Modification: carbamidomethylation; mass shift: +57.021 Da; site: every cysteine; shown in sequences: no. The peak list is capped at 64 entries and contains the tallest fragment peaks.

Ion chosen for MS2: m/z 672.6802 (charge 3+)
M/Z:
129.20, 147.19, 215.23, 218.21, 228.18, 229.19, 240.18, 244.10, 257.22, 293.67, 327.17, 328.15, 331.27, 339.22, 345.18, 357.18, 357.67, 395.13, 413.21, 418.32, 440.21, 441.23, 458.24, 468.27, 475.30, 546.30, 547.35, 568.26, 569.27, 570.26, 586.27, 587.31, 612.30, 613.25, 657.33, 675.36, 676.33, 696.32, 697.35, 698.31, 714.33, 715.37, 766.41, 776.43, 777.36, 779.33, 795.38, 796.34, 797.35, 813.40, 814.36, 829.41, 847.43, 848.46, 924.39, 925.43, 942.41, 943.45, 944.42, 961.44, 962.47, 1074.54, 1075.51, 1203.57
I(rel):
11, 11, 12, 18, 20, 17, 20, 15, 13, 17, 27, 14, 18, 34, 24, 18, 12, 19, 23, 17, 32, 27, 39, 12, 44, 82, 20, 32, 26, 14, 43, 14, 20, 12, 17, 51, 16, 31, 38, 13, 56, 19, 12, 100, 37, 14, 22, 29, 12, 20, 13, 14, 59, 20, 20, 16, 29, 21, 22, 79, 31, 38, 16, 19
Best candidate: QDTIQQVEINATEAGSLAK [very strong, 99%]
Chemical formula: C84H142N24O33
Error: +0.8 ppm
Observed mass: 2015.019 Da
Residues the ladder does not order: Q1-D2
Interpreted peaks: 776.43 (y8) | 546.30 (y6) | 961.44 (y10) | 847.43 (y9) | 714.33 (b6) | 675.36 (y7) | 475.30 (y5) | 586.27 (b5) | 458.24 (b4) | 697.35 (b6-NH3) | 1074.54 (y11) | 777.36 (y8 M+1) | 440.21 (b4-H2O) | 568.26 (b5-H2O) | 696.32 (b6-H2O) | 962.47 (y10 M+1) | 796.34 (b7-NH3) | 942.41 (b8) | 327.17 (b3-H2O) | 345.18 (b3) | 795.38 (b7-H2O) | 944.42 (y18++ or y10-NH3) | 943.45 (b8 M+1) | 924.39 (b8-H2O) | 848.46 (y9 M+1) | 813.40 (b7) | 547.35 (y6 M+1) | 1203.57 (y12) | 715.37 (b6 M+1) | 331.27 (y3) | 218.21 (y2) | 418.32 (y4) | 657.33 (y7-H2O) | 676.33 (y7 M+1) | 1075.51 (y11 M+1) | 244.10 (b2) | 587.31 (b5 M+1) | 829.41 (y9-H2O) | 814.36 (b7 M+1) | 698.31 (b6-NH3 M+1) | 797.35 (b7-NH3 M+1) | 147.19 (y1)

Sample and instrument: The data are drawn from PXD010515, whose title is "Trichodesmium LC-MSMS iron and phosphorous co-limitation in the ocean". Sampled organism(s): Trichodesmium erythraeum IMS101. Experimental condition: strain: IMS101. Proteolytic enzyme: trypsin. Source instrument: Orbitrap Fusion. Fragment masses are of low resolution, good to about 0.5 m/z.